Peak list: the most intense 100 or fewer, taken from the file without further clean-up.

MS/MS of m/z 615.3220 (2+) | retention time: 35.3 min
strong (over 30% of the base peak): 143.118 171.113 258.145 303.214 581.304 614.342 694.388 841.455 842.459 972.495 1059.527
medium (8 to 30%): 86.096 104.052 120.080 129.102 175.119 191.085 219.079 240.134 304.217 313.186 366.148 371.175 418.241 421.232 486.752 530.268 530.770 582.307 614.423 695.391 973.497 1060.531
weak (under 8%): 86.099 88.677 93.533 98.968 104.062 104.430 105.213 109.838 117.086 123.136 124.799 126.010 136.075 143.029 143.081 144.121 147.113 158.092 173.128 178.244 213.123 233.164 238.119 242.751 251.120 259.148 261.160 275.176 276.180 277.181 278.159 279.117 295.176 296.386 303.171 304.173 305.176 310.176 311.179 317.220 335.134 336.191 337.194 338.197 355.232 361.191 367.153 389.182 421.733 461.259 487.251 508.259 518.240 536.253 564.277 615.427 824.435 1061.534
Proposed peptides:
* GLSMFIYDKR 0.99
Precursor error: +1.6 ppm
Matched intensity: 82%
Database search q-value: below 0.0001
Observed mass: 1228.629 Da
Marked peaks:
175.119 y1
303.214 y2
418.241 y3
581.304 y4
694.388 y5
841.455 y6
421.232 y6 2+
972.495 y7
486.752 y7 2+
1059.527 y8
530.268 y8 2+
171.113 b2
258.145 b3
389.182 b4
536.253 b5
158.092 y1-NH3
564.277 y4-NH3
824.435 y6-NH3
240.134 b3-H2O
371.175 b4-H2O
518.240 b5-H2O
143.118 a2
361.191 a4
508.259 a5
191.085 SM-CO internal
219.079 SM internal
233.164 FI-CO internal
251.120 MF-CO internal
261.160 FI internal
279.117 MF internal
366.148 SMF internal
86.096 L/I immonium
104.052 M immonium
120.080 F immonium
136.075 Y immonium
144.121 a2 isotope
259.148 b3 isotope
304.217 y2 isotope
367.153 SMF internal isotope
421.733 y6 2+ isotope
487.251 y7 2+ isotope
530.770 y8 2+ isotope
582.307 y4 isotope
695.391 y5 isotope
842.459 y6 isotope
973.497 y7 isotope
1060.531 y8 isotope
1061.534 y8 2nd isotope

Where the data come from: The sample was taken from Prevotella intermedia ATCC 25611 = DSM 20706. Conditions of this sample: strain: ATCC 25611; medium: brain-heart infusion and tryptic soy broth with hemin, vitamin K and cysteine; time: 24 h growth. The proteins underwent trypsin digestion. Run on Orbitrap Fusion Lumos.